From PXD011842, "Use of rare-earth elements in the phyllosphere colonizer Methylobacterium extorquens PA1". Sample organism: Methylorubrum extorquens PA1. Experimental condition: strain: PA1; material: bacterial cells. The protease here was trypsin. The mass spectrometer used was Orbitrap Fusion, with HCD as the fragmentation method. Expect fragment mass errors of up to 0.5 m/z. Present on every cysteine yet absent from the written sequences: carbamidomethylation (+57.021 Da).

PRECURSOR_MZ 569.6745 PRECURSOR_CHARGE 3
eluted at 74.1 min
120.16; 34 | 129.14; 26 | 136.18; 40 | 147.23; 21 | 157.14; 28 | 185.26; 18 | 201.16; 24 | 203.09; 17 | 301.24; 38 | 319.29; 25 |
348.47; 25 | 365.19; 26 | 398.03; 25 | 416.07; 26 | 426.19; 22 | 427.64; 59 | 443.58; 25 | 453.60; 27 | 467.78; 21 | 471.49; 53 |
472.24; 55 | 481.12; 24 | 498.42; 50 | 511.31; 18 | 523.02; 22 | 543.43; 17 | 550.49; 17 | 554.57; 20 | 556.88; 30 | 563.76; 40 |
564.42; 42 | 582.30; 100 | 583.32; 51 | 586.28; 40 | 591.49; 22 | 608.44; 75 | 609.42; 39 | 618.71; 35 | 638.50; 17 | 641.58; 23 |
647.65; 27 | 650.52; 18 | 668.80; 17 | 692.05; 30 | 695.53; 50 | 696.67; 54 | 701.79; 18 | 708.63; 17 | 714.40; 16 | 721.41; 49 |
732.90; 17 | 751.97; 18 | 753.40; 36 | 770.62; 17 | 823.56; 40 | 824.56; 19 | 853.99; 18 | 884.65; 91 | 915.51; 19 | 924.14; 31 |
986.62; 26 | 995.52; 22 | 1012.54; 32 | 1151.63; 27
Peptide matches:
- (carb)-RVVIALQYIHGIGPK - tentative, 50%
- something else - tentative, 50%
Observed mass: 1706.002 Da
Explained peaks: 129.14 y1-H2O | 136.18 imm. Y | 147.23 y1 | 301.24 y3 | 348.47 b6++ | 471.49 y5 | 511.31 b4 | 550.49 b9++ | 582.30 b5 | 583.32 b5 isotope | 608.44 y6 | 609.42 y6 isotope | 618.71 b10++ | 638.50 b11-H2O++ | 647.65 b11++ | 695.53 b6 | 721.41 y7 | 732.90 b13++ | 823.56 b7 | 824.56 b7 isotope | 884.65 y8 | 986.62 b8 | 1012.54 y9